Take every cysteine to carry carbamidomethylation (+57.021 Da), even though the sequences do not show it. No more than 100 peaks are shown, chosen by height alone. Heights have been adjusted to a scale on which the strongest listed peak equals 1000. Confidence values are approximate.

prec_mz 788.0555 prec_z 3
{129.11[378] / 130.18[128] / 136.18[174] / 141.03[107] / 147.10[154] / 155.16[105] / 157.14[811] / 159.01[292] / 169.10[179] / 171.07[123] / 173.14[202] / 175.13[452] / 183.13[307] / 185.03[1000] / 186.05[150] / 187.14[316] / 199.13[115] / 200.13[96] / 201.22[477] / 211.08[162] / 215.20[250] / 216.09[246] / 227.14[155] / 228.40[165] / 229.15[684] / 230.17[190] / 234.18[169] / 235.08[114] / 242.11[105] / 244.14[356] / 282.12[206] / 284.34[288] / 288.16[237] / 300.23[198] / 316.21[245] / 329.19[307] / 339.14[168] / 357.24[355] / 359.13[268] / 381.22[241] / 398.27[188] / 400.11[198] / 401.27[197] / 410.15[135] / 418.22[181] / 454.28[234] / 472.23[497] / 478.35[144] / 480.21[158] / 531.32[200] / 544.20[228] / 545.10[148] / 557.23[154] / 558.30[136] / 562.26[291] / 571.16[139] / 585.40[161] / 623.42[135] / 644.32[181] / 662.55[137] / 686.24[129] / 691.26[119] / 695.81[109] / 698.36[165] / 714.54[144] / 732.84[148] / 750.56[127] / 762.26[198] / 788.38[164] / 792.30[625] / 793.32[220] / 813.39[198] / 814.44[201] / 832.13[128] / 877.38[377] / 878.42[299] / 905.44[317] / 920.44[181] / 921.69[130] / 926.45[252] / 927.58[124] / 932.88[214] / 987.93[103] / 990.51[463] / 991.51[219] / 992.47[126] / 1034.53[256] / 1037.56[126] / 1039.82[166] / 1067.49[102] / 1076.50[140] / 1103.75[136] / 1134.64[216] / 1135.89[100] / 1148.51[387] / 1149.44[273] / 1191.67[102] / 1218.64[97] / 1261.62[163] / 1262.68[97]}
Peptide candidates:
1) ALVSQSDISAEINEITESYHR | 99%
Modifications: none
Elemental formula: C100H160N28O38
Intensity explained: 26%
Neutral mass: 2361.145 Da
Peak identities: 136.18 immonium Y; 157.14 a2 or y1-18; 175.13 y1; 185.03 b2; 562.26 y4; 691.26 y5; 695.81 y11^2; 792.30 y6; 793.32 y6 iso1; 814.44 b8; 905.44 y7; 932.88 y16^2; 1034.53 y8; 1148.51 y9; 1149.44 y9 iso1; 1261.62 y10; 1262.68 y10 iso1

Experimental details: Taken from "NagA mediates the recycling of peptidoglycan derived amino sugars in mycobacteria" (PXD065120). The sample originates from Mycolicibacterium smegmatis. Experimental condition: material: whole cells; medium: Middlebrook 7H9; time: mid-exponential phase (OD600 0.8); genotype: wild type. Digestion protease: trypsin. Acquired on Orbitrap Fusion. Expect fragment mass errors of up to 0.5 m/z.